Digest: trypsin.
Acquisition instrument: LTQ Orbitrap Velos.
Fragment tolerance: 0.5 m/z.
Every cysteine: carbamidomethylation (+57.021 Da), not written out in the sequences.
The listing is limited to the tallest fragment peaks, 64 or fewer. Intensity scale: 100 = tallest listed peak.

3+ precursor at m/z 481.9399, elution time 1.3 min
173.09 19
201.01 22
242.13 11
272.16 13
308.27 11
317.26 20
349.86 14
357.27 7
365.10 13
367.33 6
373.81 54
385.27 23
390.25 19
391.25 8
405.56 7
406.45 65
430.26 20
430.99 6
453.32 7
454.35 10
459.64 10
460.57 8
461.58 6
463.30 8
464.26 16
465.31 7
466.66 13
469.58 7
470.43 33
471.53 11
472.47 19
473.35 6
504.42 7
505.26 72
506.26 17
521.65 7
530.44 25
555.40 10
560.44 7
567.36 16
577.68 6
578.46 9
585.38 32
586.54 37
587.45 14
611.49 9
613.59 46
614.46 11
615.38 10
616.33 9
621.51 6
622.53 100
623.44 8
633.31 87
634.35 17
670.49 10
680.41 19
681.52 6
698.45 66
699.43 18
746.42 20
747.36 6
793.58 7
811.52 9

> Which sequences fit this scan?
SLAISLILQDTNR
Confidence: very high, 99%
Next best: -

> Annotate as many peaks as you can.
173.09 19 a2
201.01 22 ?
242.13 11 ?
272.16 13 b3
308.27 11 ?
317.26 20 y5²⁺
349.86 14 b7²⁺
357.27 7 a4
365.10 13 ?
367.33 6 b4-H2O
373.81 54 y6²⁺
385.27 23 b4
390.25 19 y3
391.25 8 ?
405.56 7 ?
406.45 65 b8²⁺
430.26 20 y7²⁺
430.99 6 ?
453.32 7 ?
454.35 10 b5-H2O
459.64 10 ?
460.57 8 ?
461.58 6 ?
463.30 8 ?
464.26 16 ?
465.31 7 ?
466.66 13 ?
469.58 7 ?
470.43 33 b9²⁺
471.53 11 ?
472.47 19 ?
473.35 6 ?
504.42 7 ?
505.26 72 y4
506.26 17 y4 iso1
521.65 7 ?
530.44 25 y9²⁺
555.40 10 ?
560.44 7 ?
567.36 16 b6-H2O
577.68 6 ?
578.46 9 ?
585.38 32 b6
586.54 37 ?
587.45 14 ?
611.49 9 ?
613.59 46 ?
614.46 11 ?
615.38 10 ?
616.33 9 ?
621.51 6 ?
622.53 100 y11²⁺
623.44 8 ?
633.31 87 y5
634.35 17 y5 iso1
670.49 10 ?
680.41 19 b7-H2O
681.52 6 b7-H2O iso1
698.45 66 b7
699.43 18 b7 iso1
746.42 20 y6
747.36 6 y6 iso1
793.58 7 b8-H2O
811.52 9 b8

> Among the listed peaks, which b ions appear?
b3, b4, b6, b7, b8 and b9.